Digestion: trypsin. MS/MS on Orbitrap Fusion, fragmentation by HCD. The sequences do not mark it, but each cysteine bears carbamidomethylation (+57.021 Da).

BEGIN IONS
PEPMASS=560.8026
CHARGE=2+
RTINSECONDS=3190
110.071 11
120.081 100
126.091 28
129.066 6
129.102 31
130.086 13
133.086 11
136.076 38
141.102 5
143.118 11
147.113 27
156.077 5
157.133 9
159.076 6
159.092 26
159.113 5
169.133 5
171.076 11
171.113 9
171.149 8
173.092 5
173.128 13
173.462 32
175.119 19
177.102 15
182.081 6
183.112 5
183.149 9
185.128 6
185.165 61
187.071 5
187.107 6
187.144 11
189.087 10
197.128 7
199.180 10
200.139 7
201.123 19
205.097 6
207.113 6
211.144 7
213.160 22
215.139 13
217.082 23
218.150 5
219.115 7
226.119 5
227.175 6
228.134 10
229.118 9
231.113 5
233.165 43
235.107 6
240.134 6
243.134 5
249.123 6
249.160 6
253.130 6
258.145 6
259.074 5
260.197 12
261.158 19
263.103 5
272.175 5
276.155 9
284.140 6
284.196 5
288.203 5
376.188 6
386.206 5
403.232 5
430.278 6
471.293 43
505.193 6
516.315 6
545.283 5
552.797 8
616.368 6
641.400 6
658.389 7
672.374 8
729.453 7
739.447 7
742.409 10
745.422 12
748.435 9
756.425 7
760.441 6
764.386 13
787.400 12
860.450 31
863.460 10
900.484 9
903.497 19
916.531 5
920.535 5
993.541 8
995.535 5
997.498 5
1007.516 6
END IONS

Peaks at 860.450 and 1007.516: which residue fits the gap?
The gap comes to 147.066. The residue that fits is phenylalanine (F), residue mass 147.068.

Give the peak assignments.
imm F = 120.081; y1 = 175.119; a2 = 233.165; b2 = 261.158; y2 = 288.203; b3 = 376.188; y4 = 430.278; y6 = 658.389; y7 = 745.422; y8 = 860.450; y9 = 1007.516

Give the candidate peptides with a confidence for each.
LFDSVEAALR
Estimated confidence: 0.99

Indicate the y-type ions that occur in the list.
y1, y2, y4, y6, y7, y8 and y9.